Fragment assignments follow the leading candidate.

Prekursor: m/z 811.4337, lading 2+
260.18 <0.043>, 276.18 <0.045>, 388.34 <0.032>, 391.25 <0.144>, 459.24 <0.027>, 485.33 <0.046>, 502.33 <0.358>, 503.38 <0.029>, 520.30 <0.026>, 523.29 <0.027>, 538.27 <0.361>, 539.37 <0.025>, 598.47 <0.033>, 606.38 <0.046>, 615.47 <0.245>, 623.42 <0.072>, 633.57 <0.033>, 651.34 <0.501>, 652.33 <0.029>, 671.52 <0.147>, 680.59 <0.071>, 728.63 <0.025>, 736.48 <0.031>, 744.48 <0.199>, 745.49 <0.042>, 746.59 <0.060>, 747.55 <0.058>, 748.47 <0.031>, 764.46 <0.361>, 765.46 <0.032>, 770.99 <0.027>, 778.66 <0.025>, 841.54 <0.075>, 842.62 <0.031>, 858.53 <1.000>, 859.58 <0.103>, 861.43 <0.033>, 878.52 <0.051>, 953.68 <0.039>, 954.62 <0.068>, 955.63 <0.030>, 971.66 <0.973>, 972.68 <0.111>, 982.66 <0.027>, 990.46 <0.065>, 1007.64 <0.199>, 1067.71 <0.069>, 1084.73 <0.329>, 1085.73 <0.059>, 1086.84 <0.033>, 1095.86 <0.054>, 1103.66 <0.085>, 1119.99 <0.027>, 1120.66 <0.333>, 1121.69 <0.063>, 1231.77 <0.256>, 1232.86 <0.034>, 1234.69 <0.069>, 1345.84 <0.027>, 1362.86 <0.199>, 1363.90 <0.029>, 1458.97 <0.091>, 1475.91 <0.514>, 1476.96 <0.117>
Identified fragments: y2 +IK (260.18), y3 +Q (388.34), y4 +N (502.33), y5 +I (615.47), y6 +E (744.48), y7 +N (858.53), y8 +I (971.66), y9 +I (1084.73), y10 +F (1231.77), y11++ +Q (680.59), b3 +DFQ (391.25), b4 +F (538.27), b5 +I (651.34), b6 +I (764.46), b7 +N (878.52), b8 +E (1007.64), b9 +I (1120.66), b10 +N (1234.69), b11 +Q (1362.86), b12 +I (1475.91), y4-NH3 (485.33), y5-NH3 (598.47), y7-NH3 (841.54), y8-H2O (953.68), y8-NH3 (954.62), y9-NH3 (1067.71), y11-H2O++ (671.52), b4-H2O (520.30), b6-H2O (746.59), b7-NH3 (861.43), b8-NH3 (990.46), b9-NH3 (1103.66), b11-NH3 (1345.84), a5 (623.42), a6 (736.48), y4 13C (503.38), b4 13C (539.37), b5 13C (652.33), y6 13C (745.49), b6 13C (765.46), y7-NH3 13C (842.62), y7 13C (859.58), y8-NH3 13C (955.63), y8 13C (972.68), y9 13C (1085.73), b9 13C (1121.69), y10 13C (1232.86), b11 13C (1363.90), b12 13C (1476.96)
Best match: DFQFIINEINQIK
Certainty: firm, 99%
Molecular formula: C75H116N18O22
Calculated monoisotopic mass: 1620.8512 Da
Error: +1.0 ppm
Cleavages seen: 11 of 12
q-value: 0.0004
Residues whose order the peaks leave open: D1-F2

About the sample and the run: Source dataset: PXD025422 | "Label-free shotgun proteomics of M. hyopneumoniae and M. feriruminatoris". Organisms in this study: Mesomycoplasma hyopneumoniae 232 and Mycoplasma feriruminatoris. Sample details: strain: 232; material: cells; medium: Hayflick medium without glucose with 0.5% sodium pyruvate; time: 48 h growth. Protease: trypsin. Instrument: LTQ Orbitrap Velos; fragmentation: CID. Fragment masses are of low resolution, good to about 0.5 m/z.